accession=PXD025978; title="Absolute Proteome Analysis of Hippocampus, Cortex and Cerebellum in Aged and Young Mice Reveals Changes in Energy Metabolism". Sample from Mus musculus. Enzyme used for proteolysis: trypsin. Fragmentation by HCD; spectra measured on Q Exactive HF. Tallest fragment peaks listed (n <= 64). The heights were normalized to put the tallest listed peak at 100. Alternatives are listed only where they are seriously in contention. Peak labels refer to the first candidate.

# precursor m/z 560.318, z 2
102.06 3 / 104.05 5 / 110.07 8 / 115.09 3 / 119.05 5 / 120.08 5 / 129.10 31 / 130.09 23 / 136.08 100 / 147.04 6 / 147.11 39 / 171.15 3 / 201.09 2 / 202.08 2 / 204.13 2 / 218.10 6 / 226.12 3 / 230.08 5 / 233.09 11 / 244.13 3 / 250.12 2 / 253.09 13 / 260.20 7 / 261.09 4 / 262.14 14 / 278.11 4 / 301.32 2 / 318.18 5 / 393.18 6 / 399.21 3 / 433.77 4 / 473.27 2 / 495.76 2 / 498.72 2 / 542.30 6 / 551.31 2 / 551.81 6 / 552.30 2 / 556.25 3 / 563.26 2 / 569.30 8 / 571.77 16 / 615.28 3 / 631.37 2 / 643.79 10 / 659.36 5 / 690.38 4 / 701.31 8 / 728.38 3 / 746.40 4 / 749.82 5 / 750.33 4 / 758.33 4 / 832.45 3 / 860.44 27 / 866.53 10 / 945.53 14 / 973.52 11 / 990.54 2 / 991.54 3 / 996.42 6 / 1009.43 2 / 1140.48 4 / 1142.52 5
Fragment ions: 120.08 immonium F, 129.10 y1-18, 130.09 y1-17, 147.11 y1, 260.20 y2, 399.21 b5, 551.31 p-18^2+, 551.81 p-17^2+, 631.37 a7, 659.36 b7, 728.38 b8-18, 746.40 b8, 860.44 b9, 945.53 a10, 973.52 b10
Proposed peptide: GGAGRLFSNLK, 99%
Mods: none | Monoisotopic mass: 1118.6196 Da | Neutral mass: 1118.621 Da | Residues whose order the peaks leave open: G1-R5, L6-F7